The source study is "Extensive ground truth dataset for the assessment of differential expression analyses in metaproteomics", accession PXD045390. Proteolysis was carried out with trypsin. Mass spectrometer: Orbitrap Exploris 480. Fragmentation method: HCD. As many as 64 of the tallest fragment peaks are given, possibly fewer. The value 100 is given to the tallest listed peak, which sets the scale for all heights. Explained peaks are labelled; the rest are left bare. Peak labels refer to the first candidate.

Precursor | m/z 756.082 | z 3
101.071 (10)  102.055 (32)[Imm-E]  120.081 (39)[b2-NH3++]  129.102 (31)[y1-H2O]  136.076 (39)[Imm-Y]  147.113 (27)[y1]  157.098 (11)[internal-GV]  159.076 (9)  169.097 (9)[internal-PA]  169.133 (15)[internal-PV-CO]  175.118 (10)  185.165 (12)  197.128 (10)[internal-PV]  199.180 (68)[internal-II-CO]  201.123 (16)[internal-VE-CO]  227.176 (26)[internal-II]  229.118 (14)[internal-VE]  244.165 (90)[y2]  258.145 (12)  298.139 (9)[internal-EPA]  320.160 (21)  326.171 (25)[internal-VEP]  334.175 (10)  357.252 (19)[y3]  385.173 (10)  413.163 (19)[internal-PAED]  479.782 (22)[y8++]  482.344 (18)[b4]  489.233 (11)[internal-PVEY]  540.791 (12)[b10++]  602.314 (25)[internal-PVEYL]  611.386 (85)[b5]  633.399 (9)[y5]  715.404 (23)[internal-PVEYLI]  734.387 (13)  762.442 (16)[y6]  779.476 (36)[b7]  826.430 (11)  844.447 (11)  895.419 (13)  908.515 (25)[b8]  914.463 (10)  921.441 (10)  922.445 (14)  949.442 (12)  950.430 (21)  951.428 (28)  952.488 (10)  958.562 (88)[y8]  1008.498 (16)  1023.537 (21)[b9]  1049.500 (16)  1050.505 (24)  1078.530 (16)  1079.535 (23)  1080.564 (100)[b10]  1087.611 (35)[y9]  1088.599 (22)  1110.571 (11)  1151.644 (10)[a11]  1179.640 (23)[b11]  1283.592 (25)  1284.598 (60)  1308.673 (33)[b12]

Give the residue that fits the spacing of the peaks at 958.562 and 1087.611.
A difference of 129.049 is observed; it matches glutamate (E), residue mass 129.043.

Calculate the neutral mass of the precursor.
2265.224 Da; that is (m/z − 1.00728) times 3.

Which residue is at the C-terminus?
Lysine [K].

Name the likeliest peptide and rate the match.
RVIIEPAEDGVEPVEYLIPK
Estimated probability: 0.99